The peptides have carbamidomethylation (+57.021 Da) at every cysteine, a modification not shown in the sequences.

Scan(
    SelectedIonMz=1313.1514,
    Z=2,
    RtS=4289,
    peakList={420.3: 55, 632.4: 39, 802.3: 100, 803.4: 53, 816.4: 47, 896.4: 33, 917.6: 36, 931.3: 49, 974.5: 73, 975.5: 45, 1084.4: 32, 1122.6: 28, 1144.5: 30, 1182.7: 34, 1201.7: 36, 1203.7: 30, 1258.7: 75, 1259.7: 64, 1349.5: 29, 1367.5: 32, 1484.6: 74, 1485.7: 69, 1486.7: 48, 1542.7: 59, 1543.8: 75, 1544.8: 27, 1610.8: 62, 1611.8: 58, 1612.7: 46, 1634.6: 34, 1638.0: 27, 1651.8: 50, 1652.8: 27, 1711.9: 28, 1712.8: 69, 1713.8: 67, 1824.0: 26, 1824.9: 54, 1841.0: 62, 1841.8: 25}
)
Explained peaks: {"y8": 802.3, "y14": 1258.7, "y10": 974.5, "y20": 1712.8, "y20 iso1": 1713.8, "y14 iso1": 1259.7, "y22": 1841.0, "y18": 1542.7, "y4": 420.3, "y8 iso1": 803.4, "b20": 1651.8, "y10 iso1": 975.5, "y6": 632.4, "y13": 1201.7, "y9": 917.6, "b16": 1367.5, "y12": 1144.5, "b16-H2O": 1349.5, "b13-H2O": 1122.6, "b20 iso1": 1652.8, "y19-H2O": 1638.0, "b22 or y22-NH3": 1824.0}
First choice: FDGFGGGFGAGLGGGLGGGIGDGLLVGSEK
Assignment confidence: 0.90
Mods: none
Chemical formula: C117H177N31O38
Calculated mass: 2624.2871 Da
Mass error: +0.4 ppm
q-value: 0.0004
Measured neutral mass: 2624.288 Da

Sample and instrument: Taxonomy: Mus musculus. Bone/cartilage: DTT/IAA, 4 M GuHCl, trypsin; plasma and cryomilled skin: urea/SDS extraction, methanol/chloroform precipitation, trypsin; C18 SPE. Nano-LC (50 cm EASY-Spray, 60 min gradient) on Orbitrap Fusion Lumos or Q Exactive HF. Sample conditions: treatment: pulsed SILAC heavy lysine diet. Digestion of the proteins employed trypsin. Fragmentation | CID. Low-resolution MS/MS; allow 0.5 m/z on fragment masses.